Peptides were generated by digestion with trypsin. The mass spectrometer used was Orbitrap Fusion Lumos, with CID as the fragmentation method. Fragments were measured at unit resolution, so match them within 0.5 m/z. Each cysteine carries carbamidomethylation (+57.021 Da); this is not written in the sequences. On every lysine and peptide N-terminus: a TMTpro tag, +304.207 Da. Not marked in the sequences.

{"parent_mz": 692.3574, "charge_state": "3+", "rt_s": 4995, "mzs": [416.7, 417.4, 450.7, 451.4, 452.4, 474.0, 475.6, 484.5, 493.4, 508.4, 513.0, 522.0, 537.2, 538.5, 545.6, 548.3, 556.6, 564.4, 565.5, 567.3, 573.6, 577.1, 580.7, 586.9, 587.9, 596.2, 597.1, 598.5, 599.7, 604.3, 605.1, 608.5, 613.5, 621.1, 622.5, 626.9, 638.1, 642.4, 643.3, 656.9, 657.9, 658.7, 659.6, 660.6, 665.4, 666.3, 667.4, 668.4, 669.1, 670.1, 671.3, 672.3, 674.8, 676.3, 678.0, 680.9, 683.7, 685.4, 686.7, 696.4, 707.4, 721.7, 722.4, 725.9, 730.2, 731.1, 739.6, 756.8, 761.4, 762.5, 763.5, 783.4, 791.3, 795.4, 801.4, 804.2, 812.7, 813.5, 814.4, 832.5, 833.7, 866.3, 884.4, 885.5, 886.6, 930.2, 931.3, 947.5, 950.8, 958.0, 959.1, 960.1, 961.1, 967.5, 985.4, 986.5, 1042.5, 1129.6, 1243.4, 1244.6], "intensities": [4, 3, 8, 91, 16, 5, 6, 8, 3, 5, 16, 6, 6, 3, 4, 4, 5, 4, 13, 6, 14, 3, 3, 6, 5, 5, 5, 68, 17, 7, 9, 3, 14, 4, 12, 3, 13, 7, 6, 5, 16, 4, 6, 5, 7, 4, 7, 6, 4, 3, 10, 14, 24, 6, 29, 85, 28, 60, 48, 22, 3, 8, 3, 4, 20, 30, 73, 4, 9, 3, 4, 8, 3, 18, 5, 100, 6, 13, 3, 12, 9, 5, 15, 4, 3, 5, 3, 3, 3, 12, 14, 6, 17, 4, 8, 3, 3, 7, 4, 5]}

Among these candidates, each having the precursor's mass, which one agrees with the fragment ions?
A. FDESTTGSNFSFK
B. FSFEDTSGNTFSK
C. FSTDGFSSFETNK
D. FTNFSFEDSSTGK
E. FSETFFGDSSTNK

A, which is FDESTTGSNFSFK.

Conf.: high, 99%
Matched peaks:
mz,ion
451.4,y1
484.5,b6-H2O++
513.0,b7-H2O++
565.5,b8++
567.3,b2
598.5,y2
613.5,b9-H2O++
622.5,b9++
685.4,y3
686.7,p-H2O+++
696.4,b3
739.6,b11++
783.4,b4
804.2,b12-H2O++
832.5,y4
884.4,b5
885.5,b5 isotope
985.4,b6
986.5,b6 isotope
1042.5,b7
1129.6,b8